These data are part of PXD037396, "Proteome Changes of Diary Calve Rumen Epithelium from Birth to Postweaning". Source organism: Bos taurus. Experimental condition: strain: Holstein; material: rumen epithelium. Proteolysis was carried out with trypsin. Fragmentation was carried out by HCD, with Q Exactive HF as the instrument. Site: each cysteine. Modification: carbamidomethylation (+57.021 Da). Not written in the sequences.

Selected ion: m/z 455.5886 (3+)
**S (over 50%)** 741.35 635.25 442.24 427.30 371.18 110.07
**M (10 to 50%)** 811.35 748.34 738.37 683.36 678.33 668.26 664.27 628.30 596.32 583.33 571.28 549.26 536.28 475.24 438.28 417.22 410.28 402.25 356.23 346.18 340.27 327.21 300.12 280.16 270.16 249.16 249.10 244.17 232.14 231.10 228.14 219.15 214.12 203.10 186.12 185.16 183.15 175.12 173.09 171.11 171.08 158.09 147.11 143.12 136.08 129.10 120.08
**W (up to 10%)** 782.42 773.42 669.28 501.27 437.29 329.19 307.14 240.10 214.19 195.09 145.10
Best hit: RGLQQVSGHGGLR
Confidence in the match: 0.99
Molecular formula: C56H97N23O17 | Monoisotopic mass: 1363.7433 Da | Precursor error: +0.5 ppm | Share of listed intensity explained: 20% | Backbone bonds with an ion: 7 of 12 | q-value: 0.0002 | Protein: NADH dehydrogenase [ubiquinone] 1 alpha subcomplex subunit 12 (NDUFA12, O97725) | Measured neutral mass: 1363.744 Da | Residues whose order the peaks leave open: R1-Q4, G10-L12
Peak labels: 175.12 (y1 +R); 402.25 (y4 +GGL); 270.16 (y5++ +H); 596.32 (y6 +G); 683.36 (y7 +S); 782.42 (y8 +V); 228.14 (b4++); 583.33 (b5 +Q); 158.09 (y1-NH3); 110.07 (immonium H)